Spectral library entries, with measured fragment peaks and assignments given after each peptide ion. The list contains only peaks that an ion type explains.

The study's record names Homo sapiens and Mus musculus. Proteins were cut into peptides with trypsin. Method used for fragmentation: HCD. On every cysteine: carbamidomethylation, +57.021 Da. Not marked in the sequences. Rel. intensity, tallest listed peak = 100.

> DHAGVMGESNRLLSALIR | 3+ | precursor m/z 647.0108
110.071	5	Imm-H
175.118	8	y1
225.098	9	a2
235.083	4	b2-H2O
253.093	46	b2
306.119	4	b3-H2O
324.129	16	b3
381.152	3	b4
452.224	3	a5
480.221	4	b5
559.362	2	y5
571.854	5	y10++
608.668	14	y17+++
641.005	18	precursor-H2O+++
664.883	9	y12++
730.409	22	y13++
760.864	2	b15-H2O++
779.936	7	y14++
785.520	3	y7
799.937	2	y15-NH3++
808.449	73	y15++
835.450	2	y16-NH3++
843.968	100	y16++
Estimated confidence: high, 99%

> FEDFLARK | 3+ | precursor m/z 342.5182
120.081	100	Imm-F
129.102	8	y1-H2O
130.086	7	y1-NH3
147.113	9	y1
227.066	3	internal ED-H2O
245.076	4	internal ED
249.123	5	a2
277.120	3	b2
303.215	3	y2
317.703	5	y5++
374.252	19	y3
375.214	3	y6++
392.143	6	b3
430.735	10	y7-H2O++
439.742	4	y7++
487.335	16	y4
634.402	7	y5
749.432	3	y6
Estimated confidence: high, 99%

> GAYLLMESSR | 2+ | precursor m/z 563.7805
129.066	5	b2
136.076	100	Imm-Y
175.119	21	y1
249.159	11	internal YL-CO
277.156	7	internal YL
292.129	39	b3
349.184	12	y3
377.220	6	a4
405.214	10	b4
478.223	15	y4
554.782	6	precursor-H2O++
609.265	64	y5
722.349	91	y6
835.433	39	y7
998.501	10	y8
Estimated confidence: high, 99%

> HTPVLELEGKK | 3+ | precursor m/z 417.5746
110.071	91	Imm-H
129.102	100	y1-H2O
130.086	22	y1-NH3
147.113	32	y1
186.123	22	internal GK
197.128	14	internal PV
239.113	42	b2
243.134	10	internal LE
332.229	20	y3
343.197	10	y6-H2O++
435.235	56	b4
443.260	10	y4-H2O
461.272	27	y4
530.308	19	b5-H2O
548.322	15	b5
574.353	34	y5
659.349	10	b6-H2O
677.362	11	b6
685.394	14	y6-H2O
703.397	26	y6
816.475	12	y7
Estimated confidence: high, 99%

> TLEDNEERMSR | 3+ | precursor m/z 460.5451
112.087	3	Imm-R-NH3
175.119	12	y1
187.144	77	a2
197.128	4	b2-H2O
215.139	13	b2
262.152	5	y2
275.150	4	y4++
339.671	7	y5++
393.191	3	y3
518.727	21	y8++
574.242	16	y9-H2O++
583.248	100	y9++
639.790	20	y10++
Estimated confidence: high, 99%